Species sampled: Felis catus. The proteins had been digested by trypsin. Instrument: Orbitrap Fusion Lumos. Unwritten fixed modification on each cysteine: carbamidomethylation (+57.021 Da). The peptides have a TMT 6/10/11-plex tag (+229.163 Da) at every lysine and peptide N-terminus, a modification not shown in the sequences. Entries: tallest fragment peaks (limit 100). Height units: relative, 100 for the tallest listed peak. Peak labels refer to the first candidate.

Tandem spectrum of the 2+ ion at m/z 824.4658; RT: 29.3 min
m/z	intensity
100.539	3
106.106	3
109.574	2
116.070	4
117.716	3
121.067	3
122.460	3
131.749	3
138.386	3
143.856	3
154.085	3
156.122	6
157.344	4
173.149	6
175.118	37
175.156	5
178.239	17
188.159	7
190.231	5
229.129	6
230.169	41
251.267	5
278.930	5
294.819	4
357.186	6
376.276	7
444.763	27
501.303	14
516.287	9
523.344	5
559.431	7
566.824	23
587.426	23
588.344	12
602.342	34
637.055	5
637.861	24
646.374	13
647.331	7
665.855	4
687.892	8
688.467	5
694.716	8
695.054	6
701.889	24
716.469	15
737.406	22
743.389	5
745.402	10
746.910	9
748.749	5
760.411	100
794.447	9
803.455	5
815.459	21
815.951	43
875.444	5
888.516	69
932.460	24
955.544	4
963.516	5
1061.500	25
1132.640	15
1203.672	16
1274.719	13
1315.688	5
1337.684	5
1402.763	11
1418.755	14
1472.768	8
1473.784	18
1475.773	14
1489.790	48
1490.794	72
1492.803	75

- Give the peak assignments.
  y1 175.118 | y5 516.287 | y6 647.331 | y7 760.411 | y8 875.444 | y9 932.460 | y10 1061.500 | b1 587.426 | b2 716.469 | b4 888.516 | b5++ 501.303 | b6 1132.640 | b6++ 566.824 | b7 1203.672 | b7++ 602.342 | b8 1274.719 | b8++ 637.861 | b9 1402.763 | b9++ 701.889 | b10++ 737.406 | y2-NH3 229.129 | y3-NH3 357.186 | y7-NH3 743.389 | a1 559.431 | a2 688.467 | prec-H2O++ 815.459 | prec-NH3++ 815.951 | intact tag 230.169

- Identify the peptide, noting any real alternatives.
  KEGDLMAAQAR
Posterior probability: 99%